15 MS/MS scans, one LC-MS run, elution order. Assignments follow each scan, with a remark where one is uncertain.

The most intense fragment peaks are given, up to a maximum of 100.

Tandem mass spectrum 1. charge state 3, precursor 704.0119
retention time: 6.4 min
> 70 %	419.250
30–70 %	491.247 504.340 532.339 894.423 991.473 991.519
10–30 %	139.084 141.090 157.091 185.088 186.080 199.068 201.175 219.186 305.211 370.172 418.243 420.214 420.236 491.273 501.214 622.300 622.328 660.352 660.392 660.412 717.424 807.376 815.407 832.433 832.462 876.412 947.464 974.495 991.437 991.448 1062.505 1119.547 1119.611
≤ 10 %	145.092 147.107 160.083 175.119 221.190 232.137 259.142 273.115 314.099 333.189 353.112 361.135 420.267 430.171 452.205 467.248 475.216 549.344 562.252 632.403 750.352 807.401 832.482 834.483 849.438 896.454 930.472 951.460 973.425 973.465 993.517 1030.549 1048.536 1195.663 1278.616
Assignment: [iTRAQ8plex]-NIQGDN[Deamidated]TAPSGQMASTGR
Assignment confidence: 98%
Other contenders: none
PTMs: an iTRAQ 8-plex tag on the N-terminus and deamidation on N6; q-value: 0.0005
Assigned peaks: 175.119: y1, 232.137: y2, 305.211: cleaved tag, 333.189: y3, 370.172: internal PSGQ, 419.250: b1, 420.214: y4, 501.214: internal PSGQM, 504.340: a2, 532.339: b2, 622.300: y6, 632.403: a3, 660.392: b3, 717.424: b4, 750.352: y7, 807.376: y8, 815.407: b5-NH3, 832.433: b5, 876.412: y9-H2O, 894.423: y9, 947.464: b6, 973.465: y10-H2O, 991.473: y10, 1048.536: b7, 1062.505: y11, 1119.547: b8

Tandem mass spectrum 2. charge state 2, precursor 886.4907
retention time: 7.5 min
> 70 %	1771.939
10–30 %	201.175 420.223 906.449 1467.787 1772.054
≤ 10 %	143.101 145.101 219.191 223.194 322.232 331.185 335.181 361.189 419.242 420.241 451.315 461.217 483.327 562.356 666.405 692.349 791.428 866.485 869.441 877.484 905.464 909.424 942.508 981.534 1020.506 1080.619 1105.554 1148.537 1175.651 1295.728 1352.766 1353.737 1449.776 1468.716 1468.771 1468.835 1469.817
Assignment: [iTRAQ8plex]-N[Deamidated]GNTVDLSSQK[iTRAQ8plex]
Assignment confidence: 99%
Other contenders: none
PTMs: an iTRAQ 8-plex tag on the N-terminus, deamidation on N1 and an iTRAQ 8-plex tag on K11
Assigned peaks: 420.241: b1, 451.315: y1, 562.356: y2-NH3, 666.405: y3, 692.349: b4, 791.428: b5, 877.484: p-H2O++, 906.449: b6, 981.534: y6, 1080.619: y7, 1295.728: y9

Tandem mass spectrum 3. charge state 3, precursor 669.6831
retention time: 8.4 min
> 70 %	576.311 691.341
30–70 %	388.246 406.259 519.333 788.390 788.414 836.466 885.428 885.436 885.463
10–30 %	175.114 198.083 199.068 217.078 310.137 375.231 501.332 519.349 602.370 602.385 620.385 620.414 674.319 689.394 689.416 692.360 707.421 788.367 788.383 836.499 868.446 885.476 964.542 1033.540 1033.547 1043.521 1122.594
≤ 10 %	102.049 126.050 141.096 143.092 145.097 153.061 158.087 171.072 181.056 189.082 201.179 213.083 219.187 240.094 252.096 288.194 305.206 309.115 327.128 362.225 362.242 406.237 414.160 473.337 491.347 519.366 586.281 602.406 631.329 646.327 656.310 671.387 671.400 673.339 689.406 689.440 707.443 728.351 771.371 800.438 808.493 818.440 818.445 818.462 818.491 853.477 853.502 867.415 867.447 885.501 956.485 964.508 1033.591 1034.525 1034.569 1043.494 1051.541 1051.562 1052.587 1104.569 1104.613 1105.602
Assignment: [iTRAQ8plex]-TITSEQSAPPN[Deamidated]SNSIR
Assignment confidence: 90%
Other contenders: [iTRAQ8plex]-TITSEQSAPPNSN[Deamidated]SIR, 5%
Too few site-determining ions to place the modification firmly.
PTMs: an iTRAQ 8-plex tag on the N-terminus and deamidation on N11; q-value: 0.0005
Assigned peaks, assuming the first: 310.137: internal PPN[Deamidated], 375.231: y3, 406.259: b1, 414.160: internal PN[Deamidated]SN, 491.347: a2, 501.332: b2-H2O, 519.349: b2, 576.311: y5, 586.281: y11++, 602.385: b3-H2O, 620.385: b3, 673.339: y6-H2O, 674.319: y6-NH3, 689.416: b4-H2O, 691.341: y6, 707.421: b4, 771.371: y7-NH3, 788.390: y7, 818.462: b5-H2O, 836.466: b5, 867.447: y8-H2O, 885.436: y8, 956.485: y9, 964.542: b6, 1033.547: b7-H2O, 1034.525: b7-NH3, 1043.521: y10, 1051.562: b7, 1104.569: b8-H2O, 1122.594: b8

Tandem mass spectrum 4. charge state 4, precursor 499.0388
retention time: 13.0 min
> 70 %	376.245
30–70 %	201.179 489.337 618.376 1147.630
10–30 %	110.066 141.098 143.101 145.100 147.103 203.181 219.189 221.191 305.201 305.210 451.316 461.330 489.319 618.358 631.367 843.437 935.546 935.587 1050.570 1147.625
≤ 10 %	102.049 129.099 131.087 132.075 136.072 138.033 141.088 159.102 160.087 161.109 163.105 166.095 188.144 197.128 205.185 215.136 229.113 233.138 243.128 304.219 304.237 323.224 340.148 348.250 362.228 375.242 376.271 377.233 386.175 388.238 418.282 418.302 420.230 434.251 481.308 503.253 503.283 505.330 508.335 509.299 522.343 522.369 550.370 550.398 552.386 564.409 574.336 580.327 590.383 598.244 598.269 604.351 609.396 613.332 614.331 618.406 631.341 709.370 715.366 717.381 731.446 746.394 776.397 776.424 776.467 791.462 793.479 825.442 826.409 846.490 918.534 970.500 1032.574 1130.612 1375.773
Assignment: [iTRAQ8plex]-ALEIDPN[Deamidated]NRDVK[iTRAQ8plex]
Assignment confidence: 50%
Other contenders: [iTRAQ8plex]-ALEIDPNNRDVK[iTRAQ8plex] as its M+1 isotope, 35%; [iTRAQ8plex]-ALEIDPNN[Deamidated]RDVK[iTRAQ8plex], 5%
Assigned peaks, assuming the first: 305.210: cleaved tag, 348.250: a1, 376.245: b1, 386.175: internal N[Deamidated]NR, 451.316: y1, 461.330: a2, 489.337: b2, 590.383: a3, 618.376: b3, 731.446: b4, 846.490: b5, 918.534: y5-NH3, 935.546: y5, 1032.574: y6-H2O, 1050.570: y6, 1130.612: y7-NH3, 1147.630: y7, 1375.773: y9

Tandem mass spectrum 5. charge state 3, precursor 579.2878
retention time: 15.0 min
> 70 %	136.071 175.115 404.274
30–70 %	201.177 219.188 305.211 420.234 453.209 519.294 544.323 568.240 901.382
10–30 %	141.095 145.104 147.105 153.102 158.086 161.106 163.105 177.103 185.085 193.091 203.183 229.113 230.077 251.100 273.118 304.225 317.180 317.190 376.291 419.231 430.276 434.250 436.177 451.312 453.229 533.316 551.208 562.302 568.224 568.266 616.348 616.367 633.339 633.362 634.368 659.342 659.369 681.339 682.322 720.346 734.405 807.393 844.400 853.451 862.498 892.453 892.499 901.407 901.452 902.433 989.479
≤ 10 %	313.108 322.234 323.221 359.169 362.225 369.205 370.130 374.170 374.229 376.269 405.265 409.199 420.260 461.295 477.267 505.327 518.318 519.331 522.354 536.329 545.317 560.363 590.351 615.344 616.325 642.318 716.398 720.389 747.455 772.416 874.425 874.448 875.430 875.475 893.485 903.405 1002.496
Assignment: [iTRAQ8plex]-VNN[Deamidated]TTGYIDYDR
Assignment confidence: 90%
Other contenders: [iTRAQ8plex]-VN[Deamidated]NTTGYIDYDR, 5%
Too few site-determining ions to place the modification firmly.
PTMs: an iTRAQ 8-plex tag on the N-terminus and deamidation on N3; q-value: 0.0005
Assigned peaks, assuming the first: 273.118: y2-NH3, 305.211: cleaved tag, 376.291: a1, 404.274: b1, 436.177: y3-NH3, 453.209: y3, 518.318: b2, 551.208: y4-NH3, 568.240: y4, 615.344: b3-H2O, 616.325: b3-NH3, 633.362: b3, 716.398: b4-H2O, 734.405: b4, 844.400: y6, 874.448: b6-H2O, 875.430: b6-NH3, 892.453: b6, 901.407: y7

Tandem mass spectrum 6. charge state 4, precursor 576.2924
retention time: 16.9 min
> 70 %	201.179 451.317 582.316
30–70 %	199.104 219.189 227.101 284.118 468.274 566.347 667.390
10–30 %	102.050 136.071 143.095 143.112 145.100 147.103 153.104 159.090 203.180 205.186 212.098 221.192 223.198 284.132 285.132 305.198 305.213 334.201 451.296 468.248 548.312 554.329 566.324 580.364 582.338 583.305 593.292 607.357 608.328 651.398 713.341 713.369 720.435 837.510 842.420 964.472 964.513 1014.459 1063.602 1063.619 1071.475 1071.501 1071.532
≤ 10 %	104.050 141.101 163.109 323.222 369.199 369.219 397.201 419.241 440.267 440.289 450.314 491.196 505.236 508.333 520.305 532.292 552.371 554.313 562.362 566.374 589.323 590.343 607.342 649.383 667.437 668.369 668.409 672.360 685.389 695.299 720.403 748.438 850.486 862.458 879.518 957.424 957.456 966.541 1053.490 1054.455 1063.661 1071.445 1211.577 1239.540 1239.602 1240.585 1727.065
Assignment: [iTRAQ8plex]-YNMEN[Deamidated]GGPAPEGITDK[iTRAQ8plex]
Assignment confidence: 98%
Other contenders: none
PTMs: an iTRAQ 8-plex tag on the N-terminus, deamidation on N5 and an iTRAQ 8-plex tag on K16; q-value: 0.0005
Assigned peaks: 104.050: imm M, 305.213: cleaved tag, 334.201: y3++, 440.289: a1, 451.317: y1, 468.274: b1, 532.292: y7++, 554.329: a2, 566.347: y2, 582.316: b2, 607.342: y9-H2O++, 649.383: y3-H2O, 667.390: y3, 713.369: b3, 837.510: y5, 957.424: b5, 966.541: y6, 1014.459: b6, 1054.455: b7-NH3, 1063.602: y7, 1071.475: b7, 1239.540: b9

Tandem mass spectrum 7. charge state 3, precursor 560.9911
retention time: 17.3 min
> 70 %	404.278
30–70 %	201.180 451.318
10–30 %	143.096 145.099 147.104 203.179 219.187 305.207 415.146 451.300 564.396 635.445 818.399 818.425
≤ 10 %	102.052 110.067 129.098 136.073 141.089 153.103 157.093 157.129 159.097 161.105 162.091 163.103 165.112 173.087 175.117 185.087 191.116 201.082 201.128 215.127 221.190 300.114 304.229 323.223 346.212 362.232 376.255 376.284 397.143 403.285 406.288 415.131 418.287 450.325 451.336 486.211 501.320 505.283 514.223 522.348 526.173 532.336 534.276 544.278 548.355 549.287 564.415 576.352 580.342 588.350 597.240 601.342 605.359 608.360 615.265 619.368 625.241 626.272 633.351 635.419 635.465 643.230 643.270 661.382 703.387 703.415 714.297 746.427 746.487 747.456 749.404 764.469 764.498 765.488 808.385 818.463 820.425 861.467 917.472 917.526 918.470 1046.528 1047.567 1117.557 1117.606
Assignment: [iTRAQ8plex]-VPSN[Deamidated]DVEALK[iTRAQ8plex]
Assignment confidence: 95%
Other contenders: none
PTMs: an iTRAQ 8-plex tag on the N-terminus, deamidation on N4 and an iTRAQ 8-plex tag on K10; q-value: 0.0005
Assigned peaks: 300.114: internal PSN[Deamidated], 305.207: cleaved tag, 376.284: a1, 404.278: b1, 451.318: y1, 501.320: b2, 564.396: y2, 588.350: b3, 635.445: y3, 703.387: b4, 747.456: y4-NH3, 764.469: y4, 818.425: b5, 917.472: b6, 1046.528: b7, 1117.557: b8

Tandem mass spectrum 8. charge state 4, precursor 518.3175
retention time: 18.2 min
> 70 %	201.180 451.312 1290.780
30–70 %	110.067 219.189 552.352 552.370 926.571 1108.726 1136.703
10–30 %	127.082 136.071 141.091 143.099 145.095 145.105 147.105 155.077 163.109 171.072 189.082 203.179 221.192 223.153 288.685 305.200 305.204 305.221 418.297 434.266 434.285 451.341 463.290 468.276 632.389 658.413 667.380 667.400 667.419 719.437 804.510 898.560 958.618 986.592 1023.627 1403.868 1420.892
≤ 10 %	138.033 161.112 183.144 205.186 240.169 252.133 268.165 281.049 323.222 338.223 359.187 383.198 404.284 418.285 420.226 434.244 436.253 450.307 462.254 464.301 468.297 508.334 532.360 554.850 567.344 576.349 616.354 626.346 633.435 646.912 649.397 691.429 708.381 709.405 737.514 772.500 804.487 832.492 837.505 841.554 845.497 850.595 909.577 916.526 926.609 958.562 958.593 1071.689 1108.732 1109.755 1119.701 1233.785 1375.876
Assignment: [iTRAQ8plex]-ITRPPGPIPGIN[Deamidated]TK[iTRAQ8plex]
Assignment confidence: 98%
Other contenders: none
PTMs: an iTRAQ 8-plex tag on the N-terminus, deamidation on N12 and an iTRAQ 8-plex tag on K14; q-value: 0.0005
Assigned peaks: 252.133: internal PPG, 268.165: internal GPI, 338.223: b3++, 418.297: b1, 434.285: y1-NH3, 451.312: y1, 552.370: y2, 658.413: b3-NH3, 667.400: y3, 772.500: b4, 837.505: y5, 916.526: y6-H2O, 926.571: b6, 1023.627: b7, 1119.701: b8-NH3, 1136.703: b8, 1233.785: b9, 1290.780: b10, 1375.876: a11, 1403.868: b11

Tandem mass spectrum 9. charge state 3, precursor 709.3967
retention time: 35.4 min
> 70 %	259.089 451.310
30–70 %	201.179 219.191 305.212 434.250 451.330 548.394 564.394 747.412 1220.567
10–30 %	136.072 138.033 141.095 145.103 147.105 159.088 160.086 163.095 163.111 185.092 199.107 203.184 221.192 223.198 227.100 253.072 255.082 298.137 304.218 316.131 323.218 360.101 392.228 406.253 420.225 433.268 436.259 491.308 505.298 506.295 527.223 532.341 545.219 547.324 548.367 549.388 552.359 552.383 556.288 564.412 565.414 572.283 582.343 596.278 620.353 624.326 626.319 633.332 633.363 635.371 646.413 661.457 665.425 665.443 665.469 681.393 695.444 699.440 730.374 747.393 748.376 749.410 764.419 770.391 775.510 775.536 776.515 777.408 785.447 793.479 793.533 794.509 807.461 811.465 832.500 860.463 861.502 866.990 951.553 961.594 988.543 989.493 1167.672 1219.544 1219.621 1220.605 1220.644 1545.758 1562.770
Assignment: [iTRAQ8plex]-EAQN[Deamidated]LEDDLQTLK[iTRAQ8plex]
Assignment confidence: 50%
Other contenders: [iTRAQ8plex]-EAQNLEDDLQTLK[iTRAQ8plex] as its M+1 isotope, 40%
Either deamidation, or the instrument picked a heavier isotope.
Assigned peaks, assuming the first: 305.212: cleaved tag, 406.253: a1, 434.250: b1, 451.310: y1, 505.298: b2, 564.394: y2, 633.363: b3, 665.443: y3, 730.374: b4-H2O, 747.412: y10++, 748.376: b4, 775.510: y4-H2O, 1220.567: b8, 1562.770: b11

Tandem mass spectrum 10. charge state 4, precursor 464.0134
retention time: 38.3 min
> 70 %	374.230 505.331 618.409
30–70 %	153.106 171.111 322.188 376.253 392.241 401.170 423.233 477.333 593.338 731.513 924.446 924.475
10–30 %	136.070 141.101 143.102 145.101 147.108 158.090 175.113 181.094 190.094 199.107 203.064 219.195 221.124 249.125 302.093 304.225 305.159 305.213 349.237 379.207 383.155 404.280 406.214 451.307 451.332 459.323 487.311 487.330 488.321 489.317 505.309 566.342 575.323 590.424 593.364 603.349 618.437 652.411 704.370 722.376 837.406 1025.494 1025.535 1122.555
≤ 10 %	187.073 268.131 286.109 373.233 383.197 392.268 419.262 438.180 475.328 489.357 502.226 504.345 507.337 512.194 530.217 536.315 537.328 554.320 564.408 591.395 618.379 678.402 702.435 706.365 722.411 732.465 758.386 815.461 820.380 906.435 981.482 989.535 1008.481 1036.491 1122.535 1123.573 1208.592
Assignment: [iTRAQ8plex]-SLLLPTSDEGLTFR
Assignment confidence: 99%
Other contenders: none
PTMs: an iTRAQ 8-plex tag on the N-terminus; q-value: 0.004; Peptide ends: one end was not made by the enzyme
Assigned peaks: 158.090: y1-NH3, 305.159: y2-NH3, 305.213: cleaved tag, 322.188: y2, 392.241: b1, 406.214: y3-NH3, 423.233: y3, 477.333: a2, 487.311: b2-H2O, 505.331: b2, 536.315: y4, 575.323: y5-H2O, 590.424: a3, 593.338: y5, 618.409: b3, 704.370: y6-H2O, 722.376: y6, 820.380: y7-NH3, 837.406: y7, 906.435: y8-H2O, 924.446: y8, 1008.481: y9-NH3, 1025.494: y9, 1122.535: y10

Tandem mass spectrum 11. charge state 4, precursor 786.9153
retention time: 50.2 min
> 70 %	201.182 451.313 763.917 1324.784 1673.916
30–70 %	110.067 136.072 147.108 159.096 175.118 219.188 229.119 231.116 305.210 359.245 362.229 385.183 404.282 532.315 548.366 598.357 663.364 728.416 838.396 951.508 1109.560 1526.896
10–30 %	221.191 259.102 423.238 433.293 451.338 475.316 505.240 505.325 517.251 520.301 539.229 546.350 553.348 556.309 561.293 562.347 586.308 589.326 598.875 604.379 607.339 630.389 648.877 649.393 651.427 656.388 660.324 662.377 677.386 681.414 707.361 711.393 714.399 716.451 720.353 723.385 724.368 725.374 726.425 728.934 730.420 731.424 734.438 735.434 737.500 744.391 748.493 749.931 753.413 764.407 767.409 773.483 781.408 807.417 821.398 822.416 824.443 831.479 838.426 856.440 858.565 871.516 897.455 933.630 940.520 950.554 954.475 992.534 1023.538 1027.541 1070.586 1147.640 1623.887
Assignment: [iTRAQ8plex]-K[iTRAQ8plex]LTEDEMAFFSQSALNYSN[Deamidated]LAR
Assignment confidence: 95%
Other contenders: none
PTMs: an iTRAQ 8-plex tag on the N-terminus, an iTRAQ 8-plex tag on K1 and deamidation on N19; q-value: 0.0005
Assigned peaks: 175.118: y1, 305.210: cleaved tag, 359.245: y3, 561.293: y5, 598.357: b5++, 724.368: y6, 728.416: b7++, 737.500: b1, 763.917: b8++, 838.396: y7, 933.630: b3-H2O, 951.508: y8, 1109.560: y10, 1673.916: b9

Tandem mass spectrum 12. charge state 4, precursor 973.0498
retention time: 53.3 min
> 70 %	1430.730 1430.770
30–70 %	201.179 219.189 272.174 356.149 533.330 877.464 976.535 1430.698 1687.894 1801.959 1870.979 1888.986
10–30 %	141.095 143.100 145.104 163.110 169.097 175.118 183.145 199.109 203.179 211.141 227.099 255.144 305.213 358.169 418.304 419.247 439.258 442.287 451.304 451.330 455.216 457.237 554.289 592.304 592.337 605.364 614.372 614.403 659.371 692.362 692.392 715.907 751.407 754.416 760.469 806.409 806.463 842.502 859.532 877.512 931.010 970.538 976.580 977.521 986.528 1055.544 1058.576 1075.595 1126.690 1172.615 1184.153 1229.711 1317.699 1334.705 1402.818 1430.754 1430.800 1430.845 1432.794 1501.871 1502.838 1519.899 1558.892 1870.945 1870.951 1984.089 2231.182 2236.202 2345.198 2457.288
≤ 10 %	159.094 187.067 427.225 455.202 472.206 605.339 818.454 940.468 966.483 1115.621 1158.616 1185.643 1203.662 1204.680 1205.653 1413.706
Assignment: [iTRAQ8plex]-LDPLENTK[iTRAQ8plex]PSDSNFSIPIIDLQDIYK[iTRAQ8plex] as its M+1 isotope
Assignment confidence: 45%
Other contenders: [iTRAQ8plex]-LDPLENTK[iTRAQ8plex]PSDSN[Deamidated]FSIPIIDLQDIYK[iTRAQ8plex], 5%
Either deamidation, or the instrument picked a heavier isotope.
Assigned peaks, assuming the first: 305.213: cleaved tag, 418.304: b1, 451.330: y1, 533.330: b2, 614.372: y2, 760.469: b8++, 842.502: y4, 970.538: y5, 986.528: b6, 1184.153: b16++, 1501.871: b8-H2O, 1502.838: b8-NH3, 1519.899: b8, 1801.959: b11-NH3, 1888.986: b12-NH3, 2236.202: b15-H2O

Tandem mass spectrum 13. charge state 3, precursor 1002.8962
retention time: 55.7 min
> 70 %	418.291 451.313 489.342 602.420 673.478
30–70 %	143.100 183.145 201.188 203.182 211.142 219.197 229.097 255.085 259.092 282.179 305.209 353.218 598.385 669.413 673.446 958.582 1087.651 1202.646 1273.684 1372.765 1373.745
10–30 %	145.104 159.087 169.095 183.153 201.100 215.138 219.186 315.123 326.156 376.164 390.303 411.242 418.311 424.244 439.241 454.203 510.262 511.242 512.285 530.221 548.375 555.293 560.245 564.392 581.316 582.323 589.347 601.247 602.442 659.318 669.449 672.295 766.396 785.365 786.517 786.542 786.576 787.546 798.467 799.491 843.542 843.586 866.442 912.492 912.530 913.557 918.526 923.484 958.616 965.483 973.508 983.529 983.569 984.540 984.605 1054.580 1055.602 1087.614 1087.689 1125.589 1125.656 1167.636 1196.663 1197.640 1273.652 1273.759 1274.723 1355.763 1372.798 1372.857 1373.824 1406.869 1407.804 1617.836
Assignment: [iTRAQ8plex]-LALALGDEN[Deamidated]AVPMPIAAAANEAFK[iTRAQ8plex]
Assignment confidence: 99%
Other contenders: none
PTMs: an iTRAQ 8-plex tag on the N-terminus, deamidation on N9 and an iTRAQ 8-plex tag on K24; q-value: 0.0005
Assigned peaks: 282.179: internal PIA, 305.209: cleaved tag, 353.218: internal PIAA, 390.303: a1, 418.291: b1, 451.313: y1, 489.342: b2, 598.385: y2, 602.420: b3, 669.413: y3, 673.446: b4, 786.542: b5, 798.467: y4, 843.542: b6, 912.492: y5, 958.582: b7, 983.529: y6, 1054.580: y7, 1087.614: b8, 1196.663: y9, 1202.646: b9, 1273.684: b10, 1355.763: b11-NH3, 1372.765: b11, 1617.836: y13-NH3

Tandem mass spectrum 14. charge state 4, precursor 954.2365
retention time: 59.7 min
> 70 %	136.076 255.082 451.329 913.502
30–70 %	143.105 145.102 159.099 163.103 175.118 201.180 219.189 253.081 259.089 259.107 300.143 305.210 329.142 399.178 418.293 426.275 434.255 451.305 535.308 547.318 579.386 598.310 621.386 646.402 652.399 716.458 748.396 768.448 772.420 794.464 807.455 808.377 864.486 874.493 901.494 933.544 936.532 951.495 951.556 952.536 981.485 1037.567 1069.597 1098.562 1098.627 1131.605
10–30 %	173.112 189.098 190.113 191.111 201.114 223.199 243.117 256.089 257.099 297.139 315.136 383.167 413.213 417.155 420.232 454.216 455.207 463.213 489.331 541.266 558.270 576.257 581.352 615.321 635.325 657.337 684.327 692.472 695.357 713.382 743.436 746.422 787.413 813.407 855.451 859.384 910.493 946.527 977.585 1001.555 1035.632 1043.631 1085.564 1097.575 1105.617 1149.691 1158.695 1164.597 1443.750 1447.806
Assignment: [iTRAQ8plex]-IFSPSDFPPVYLN[Deamidated]TTIEEDMDAIGGGYQK[iTRAQ8plex]
Assignment confidence: 15%
Other contenders: [iTRAQ8plex]-IFSPSDFPPVYLNTTIEEDMDAIGGGYQK[iTRAQ8plex] as its M+1 isotope, 15%
Assigned peaks, assuming the first: 136.076: imm Y, 305.210: cleaved tag, 418.293: b1, 420.232: y5-NH3++, 579.386: y2, 598.310: y9-NH3++, 652.399: b3, 913.502: y6, 951.495: b6, 1098.562: b7

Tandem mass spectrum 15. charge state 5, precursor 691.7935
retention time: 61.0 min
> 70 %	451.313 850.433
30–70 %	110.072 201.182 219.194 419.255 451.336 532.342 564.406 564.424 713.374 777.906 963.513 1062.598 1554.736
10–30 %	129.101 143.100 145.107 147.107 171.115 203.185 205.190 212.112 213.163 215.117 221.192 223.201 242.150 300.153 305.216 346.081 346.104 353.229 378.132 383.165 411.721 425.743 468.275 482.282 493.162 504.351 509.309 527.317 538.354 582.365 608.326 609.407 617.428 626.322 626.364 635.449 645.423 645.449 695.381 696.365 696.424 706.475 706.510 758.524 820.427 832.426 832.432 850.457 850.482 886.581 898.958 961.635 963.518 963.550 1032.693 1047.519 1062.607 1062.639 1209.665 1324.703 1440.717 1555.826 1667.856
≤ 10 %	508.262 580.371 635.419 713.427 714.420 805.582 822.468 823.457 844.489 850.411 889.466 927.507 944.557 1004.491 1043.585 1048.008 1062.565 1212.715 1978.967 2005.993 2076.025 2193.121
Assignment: [iTRAQ8plex]-YGTSHLVFN[Deamidated]DDIQGTASVVLAGVVAALK[iTRAQ8plex]
Assignment confidence: 60%
Other contenders: [iTRAQ8plex]-YGTSHLVFNDDIQGTASVVLAGVVAALK[iTRAQ8plex] as its M+1 isotope, 25%
Either deamidation, or the instrument picked a heavier isotope.
Assigned peaks, assuming the first: 110.072: imm H, 242.150: internal LAG, 383.165: internal GTSH, 451.313: y1, 468.275: b1, 564.406: y2, 608.326: b3-H2O, 617.428: y3-H2O, 635.449: y3, 706.475: y4, 713.374: b4, 832.426: b5-H2O, 850.433: b5, 961.635: y7, 963.518: b6, 1004.491: b16-NH3++, 1047.519: b17-H2O++, 1048.008: b17-NH3++, 1062.598: b7, 1209.665: b8, 1324.703: b9, 1554.736: b11

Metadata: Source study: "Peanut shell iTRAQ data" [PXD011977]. Source organism: Arachis hypogaea. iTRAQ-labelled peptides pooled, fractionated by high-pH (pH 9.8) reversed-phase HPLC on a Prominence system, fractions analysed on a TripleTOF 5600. Sample details: run type: fraction series; material: shell; extract: high-pH reversed-phase peptide fraction; itraq channels: mixed treatment conditions. Digested with trypsin. Acquired on TripleTOF 5600.